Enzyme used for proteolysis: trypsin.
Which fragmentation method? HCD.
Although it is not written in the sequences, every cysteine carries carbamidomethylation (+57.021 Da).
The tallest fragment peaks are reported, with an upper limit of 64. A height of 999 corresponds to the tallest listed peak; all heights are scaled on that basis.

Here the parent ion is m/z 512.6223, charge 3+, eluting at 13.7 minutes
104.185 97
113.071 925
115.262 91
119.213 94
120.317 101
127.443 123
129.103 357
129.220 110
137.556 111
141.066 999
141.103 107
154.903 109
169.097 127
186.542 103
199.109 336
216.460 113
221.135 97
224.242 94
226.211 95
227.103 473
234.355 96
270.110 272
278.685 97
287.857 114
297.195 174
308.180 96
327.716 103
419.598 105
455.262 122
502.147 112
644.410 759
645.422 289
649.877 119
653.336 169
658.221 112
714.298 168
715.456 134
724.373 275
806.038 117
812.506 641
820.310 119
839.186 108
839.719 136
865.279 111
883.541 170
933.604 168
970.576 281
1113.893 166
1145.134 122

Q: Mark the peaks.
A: 644.410 -> y(6), 715.456 -> y(7) +A, 812.506 -> y(8) +P, 883.541 -> y(9) +A, 970.576 -> y(10) +S, 141.066 -> b(1) +(+43.01)-P, 270.110 -> b(2) +E, 653.336 -> b(6), 724.373 -> b(7) +A, 129.103 -> y(1)-18, 113.071 -> a(1), 141.103 -> int PA-28, 169.097 -> int PA, 199.109 -> int EP-28, 227.103 -> int EP, 297.195 -> int PAK, 455.262 -> int PAKSA

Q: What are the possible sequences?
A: (+43.01)-PEPAKSAPAPKKGSK
Confidence: almost certain
Alternative assignments: none in contention

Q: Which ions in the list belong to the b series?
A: b1, b2, b6 and b7.

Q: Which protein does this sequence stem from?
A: Histone H2B type 1-J (H2BC11, P06899), residues 2 to 16 (other genes whose proteins hold it: 4).

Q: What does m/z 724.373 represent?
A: The annotation at m/z 724.373 is b(7), which stands for the first 7 residues (PEPAKSA), charge 1+.